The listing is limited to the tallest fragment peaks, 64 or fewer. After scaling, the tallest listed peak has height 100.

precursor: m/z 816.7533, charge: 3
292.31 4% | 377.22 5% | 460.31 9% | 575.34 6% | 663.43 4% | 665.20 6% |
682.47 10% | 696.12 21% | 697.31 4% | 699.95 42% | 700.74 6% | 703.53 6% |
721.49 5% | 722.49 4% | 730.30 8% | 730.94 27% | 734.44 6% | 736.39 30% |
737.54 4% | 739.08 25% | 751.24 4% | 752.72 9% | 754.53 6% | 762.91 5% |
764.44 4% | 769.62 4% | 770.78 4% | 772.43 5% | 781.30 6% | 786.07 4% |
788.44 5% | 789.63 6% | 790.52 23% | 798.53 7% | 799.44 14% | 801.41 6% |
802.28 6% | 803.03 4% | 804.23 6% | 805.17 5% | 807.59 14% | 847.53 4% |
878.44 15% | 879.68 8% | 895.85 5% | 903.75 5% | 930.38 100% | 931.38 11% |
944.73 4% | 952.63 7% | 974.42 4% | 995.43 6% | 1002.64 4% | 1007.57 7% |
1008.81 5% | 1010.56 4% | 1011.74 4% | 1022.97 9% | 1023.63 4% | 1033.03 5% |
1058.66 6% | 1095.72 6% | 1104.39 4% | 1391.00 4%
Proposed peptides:
1. YAGLK(cam)PEELPTC(cam)ESLKDTIAR [weak]
2. (cam)-YAGLKPEELPTC(cam)ESLKDTIAR [weak]
The doubt is over which residue is modified.
From protein: Phosphoglycerate mutase 2 (Pgam2, O70250); Position in protein: 142-162; Measured neutral mass: 2447.238 Da
Annotation, assuming the first:
292.31	b3
460.31	y4
575.34	y5
682.47	y17+++
696.12	y12++
699.95	b12-H2O++
703.53	y6
739.08	y19+++
752.72	y13++
799.44	b7-NH3 or y7-NH3
903.75	y8
930.38	y16++
1022.97	y17++
1058.66	b9

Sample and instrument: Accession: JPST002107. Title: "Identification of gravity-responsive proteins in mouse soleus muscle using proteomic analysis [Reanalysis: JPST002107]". The material is from Mus musculus. The sample: strain: C57BL/6J; material: soleus muscle; treatment: hypergravity. The proteins were cleaved with trypsin. Measurements were performed with LTQ Orbitrap Elite as the instrument. Fragment masses are of low resolution, good to about 0.5 m/z.